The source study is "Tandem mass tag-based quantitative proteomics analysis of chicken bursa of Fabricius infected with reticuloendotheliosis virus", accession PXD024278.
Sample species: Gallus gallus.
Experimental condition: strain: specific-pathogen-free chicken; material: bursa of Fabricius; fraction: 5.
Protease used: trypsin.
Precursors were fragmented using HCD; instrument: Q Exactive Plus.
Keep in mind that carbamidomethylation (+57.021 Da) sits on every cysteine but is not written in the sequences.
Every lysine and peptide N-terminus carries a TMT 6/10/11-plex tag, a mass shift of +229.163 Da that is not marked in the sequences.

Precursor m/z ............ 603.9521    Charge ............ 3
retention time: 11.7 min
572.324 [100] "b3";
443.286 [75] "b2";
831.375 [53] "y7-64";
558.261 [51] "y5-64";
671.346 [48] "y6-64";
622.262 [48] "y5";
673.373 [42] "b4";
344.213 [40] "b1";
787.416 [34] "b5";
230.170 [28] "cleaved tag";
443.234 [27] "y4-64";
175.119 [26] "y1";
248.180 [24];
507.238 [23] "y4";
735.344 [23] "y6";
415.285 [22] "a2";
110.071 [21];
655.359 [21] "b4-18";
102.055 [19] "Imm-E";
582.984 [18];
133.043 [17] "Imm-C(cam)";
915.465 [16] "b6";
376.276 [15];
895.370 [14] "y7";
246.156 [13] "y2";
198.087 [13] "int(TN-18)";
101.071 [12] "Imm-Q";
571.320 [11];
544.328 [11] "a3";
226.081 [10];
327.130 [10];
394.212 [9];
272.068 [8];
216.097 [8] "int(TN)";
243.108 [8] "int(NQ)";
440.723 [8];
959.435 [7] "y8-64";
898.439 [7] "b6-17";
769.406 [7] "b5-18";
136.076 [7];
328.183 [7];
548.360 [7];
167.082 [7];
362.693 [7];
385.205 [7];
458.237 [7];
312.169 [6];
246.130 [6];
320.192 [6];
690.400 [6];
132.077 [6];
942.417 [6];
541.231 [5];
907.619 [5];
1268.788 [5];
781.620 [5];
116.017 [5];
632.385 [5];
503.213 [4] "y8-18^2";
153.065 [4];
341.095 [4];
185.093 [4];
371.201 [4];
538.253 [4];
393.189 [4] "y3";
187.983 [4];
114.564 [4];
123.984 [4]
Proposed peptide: NVETNQCLDNM(ox)AR
How sure: firm
Modified residues: oxidation on M11
Chemical formula: C68[13C]4H121N22[15N]O27S2
Monoisotopic mass: 1808.8348 Da
Backbone bonds with an ion: 12 of 12
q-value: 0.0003
Organism: Gallus gallus
Stretches of unproven order: none